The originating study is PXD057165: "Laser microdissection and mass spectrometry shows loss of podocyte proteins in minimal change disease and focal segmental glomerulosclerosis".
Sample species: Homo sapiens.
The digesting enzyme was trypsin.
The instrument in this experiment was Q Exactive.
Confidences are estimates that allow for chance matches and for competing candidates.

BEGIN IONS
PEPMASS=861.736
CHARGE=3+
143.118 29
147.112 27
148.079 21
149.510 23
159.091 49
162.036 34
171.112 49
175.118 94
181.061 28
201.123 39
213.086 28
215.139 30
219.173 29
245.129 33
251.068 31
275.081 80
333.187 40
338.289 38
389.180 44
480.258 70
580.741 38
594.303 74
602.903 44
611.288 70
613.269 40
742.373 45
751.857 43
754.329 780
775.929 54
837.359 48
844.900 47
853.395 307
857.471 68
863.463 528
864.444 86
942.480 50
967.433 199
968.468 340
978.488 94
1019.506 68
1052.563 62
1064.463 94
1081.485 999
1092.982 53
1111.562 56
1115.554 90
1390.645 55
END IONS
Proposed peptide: KFSTM[Oxidation]PFLFC[Carbamidomethyl]NINNVC[Carbamidomethyl]NFASR, 0.99
Chemical formula: C114H171N31O32S3; Share of listed intensity explained: 57%; Backbone bonds with an ion: 10 of 20; Taxon: Homo sapiens; Observed mass: 2582.186 Da; Order taken from the database: K1-M5, P6-F9, C10-I12, A19-S20
Interpreted peaks:
175.12 y1
245.13 y2-NH3
275.08 internal-C[Carbamidomethyl]N
333.19 y3
480.26 y4
594.30 y5
611.29 b5
751.86 b12(2+)
754.33 y6
853.40 y7
967.43 y8
1064.46 y9-NH3
1081.49 y9
1115.55 b9